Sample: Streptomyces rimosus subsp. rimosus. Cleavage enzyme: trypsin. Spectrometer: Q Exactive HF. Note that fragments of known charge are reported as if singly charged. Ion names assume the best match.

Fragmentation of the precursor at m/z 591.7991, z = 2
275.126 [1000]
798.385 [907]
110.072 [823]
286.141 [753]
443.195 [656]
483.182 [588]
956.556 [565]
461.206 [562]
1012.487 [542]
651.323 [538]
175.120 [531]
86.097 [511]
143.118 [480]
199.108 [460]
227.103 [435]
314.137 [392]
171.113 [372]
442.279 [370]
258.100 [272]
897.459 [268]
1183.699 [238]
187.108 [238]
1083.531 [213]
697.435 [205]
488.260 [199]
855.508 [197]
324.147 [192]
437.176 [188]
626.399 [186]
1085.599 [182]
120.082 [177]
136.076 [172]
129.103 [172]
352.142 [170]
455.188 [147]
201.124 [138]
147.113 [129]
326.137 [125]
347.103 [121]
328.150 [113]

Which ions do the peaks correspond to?
175.120 y1 +R, 488.260 y4 +NAQ, 651.323 y5 +Y, 798.385 y6 +F, 897.459 y7 +V, 1012.487 y8 +D, 1083.531 y9 +A, 171.113 b2 +VA, 286.141 b3 +D, 143.118 a2, 120.082 imm(F), 136.076 imm(Y)

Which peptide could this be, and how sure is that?
#1 VADVFYNAQR	0.99

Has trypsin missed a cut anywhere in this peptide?
It has none.